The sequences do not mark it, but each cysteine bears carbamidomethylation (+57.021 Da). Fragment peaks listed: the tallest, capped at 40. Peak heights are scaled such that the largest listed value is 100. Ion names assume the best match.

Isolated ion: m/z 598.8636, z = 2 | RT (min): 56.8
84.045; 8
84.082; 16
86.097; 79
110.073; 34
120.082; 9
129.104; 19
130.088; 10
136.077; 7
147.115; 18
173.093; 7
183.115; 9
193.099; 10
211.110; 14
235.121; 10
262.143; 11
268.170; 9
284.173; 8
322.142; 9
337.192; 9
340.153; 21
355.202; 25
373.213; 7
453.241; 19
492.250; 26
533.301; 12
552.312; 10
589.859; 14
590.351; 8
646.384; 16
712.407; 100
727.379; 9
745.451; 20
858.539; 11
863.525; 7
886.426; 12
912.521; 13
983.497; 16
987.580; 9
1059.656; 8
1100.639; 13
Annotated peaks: 147.115 = y1+; 863.525 = y7+; 1059.656 = y9+; 235.121 = b2+; 129.104 = y1-H2O+; 130.088 = y1-NH3+; 589.859 = precursor-H2O++; 590.351 = precursor-NH3++; 84.045 = imm E-H2O; 84.082 = imm K-NH3; 86.097 = imm L/I; 110.073 = imm H; 120.082 = imm F
Call: HPVLIFITEK, probability 0.90
Mods: none
Formula: C58H93N13O14
Calculated monoisotopic mass: 1195.6965 Da
Explained intensity: 35%
Residues the ladder does not order: L4-E9

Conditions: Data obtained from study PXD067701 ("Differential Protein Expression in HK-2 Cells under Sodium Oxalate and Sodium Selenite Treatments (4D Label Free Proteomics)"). The material is from Homo sapiens. The sample: strain: HK-2; material: cells. Proteins were subjected to digestion with trypsin. MS/MS on Q Exactive, fragmentation by HCD.